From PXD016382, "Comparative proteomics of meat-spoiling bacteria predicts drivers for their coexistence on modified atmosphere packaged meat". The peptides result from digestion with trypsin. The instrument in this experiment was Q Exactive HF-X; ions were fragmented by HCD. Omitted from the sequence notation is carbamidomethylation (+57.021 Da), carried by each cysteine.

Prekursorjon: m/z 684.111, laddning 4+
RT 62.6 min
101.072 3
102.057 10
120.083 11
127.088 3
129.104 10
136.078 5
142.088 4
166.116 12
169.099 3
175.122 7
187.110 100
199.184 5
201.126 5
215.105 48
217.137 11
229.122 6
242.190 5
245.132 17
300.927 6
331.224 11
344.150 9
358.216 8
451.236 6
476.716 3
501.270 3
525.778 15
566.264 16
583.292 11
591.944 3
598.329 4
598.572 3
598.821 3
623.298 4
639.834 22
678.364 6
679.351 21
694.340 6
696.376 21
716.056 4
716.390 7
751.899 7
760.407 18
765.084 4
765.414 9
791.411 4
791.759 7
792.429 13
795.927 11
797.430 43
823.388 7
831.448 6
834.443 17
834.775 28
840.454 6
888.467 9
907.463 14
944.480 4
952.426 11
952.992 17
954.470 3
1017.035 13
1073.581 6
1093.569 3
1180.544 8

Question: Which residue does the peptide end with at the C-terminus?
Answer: R (arginine).

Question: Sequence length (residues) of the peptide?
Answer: Residues: 23.

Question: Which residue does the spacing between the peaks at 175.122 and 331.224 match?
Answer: gap=156.102; residue=arginine (R); residue mass=156.101

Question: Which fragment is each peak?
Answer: imm. Q (101.072); imm. E (102.057); imm. F (120.083); imm. Y (136.078); y2++ (166.116); y1 (175.122); a2 (187.110); int(VE-CO) (201.126); b2 (215.105); int(PF-CO) (217.137); int(VE) (229.122); int(LK) (242.190); int(PF) (245.132); y2 (331.224); b3 (344.150); int(PFL) (358.216); y8++ (525.778); y9++ (583.292); y20++++ (598.329); y10++ (639.834); y17+++ (678.364); y11++ (696.376); y18+++ (716.056); y18+++ iso1 (716.390); y12-NH3++ (751.899); y12++ (760.407); y19+++ (765.084); y19+++ iso1 (765.414); y13++ (795.927); y20+++ (797.430); y14++ (831.448); y21+++ (840.454); y15++ (888.467); y16-NH3++ (944.480); y16++ (952.992); y17++ (1017.035); y18++ (1073.581)

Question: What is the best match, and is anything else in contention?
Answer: DVEPFLKENAAQIIDYVVENDRR
How sure: 99%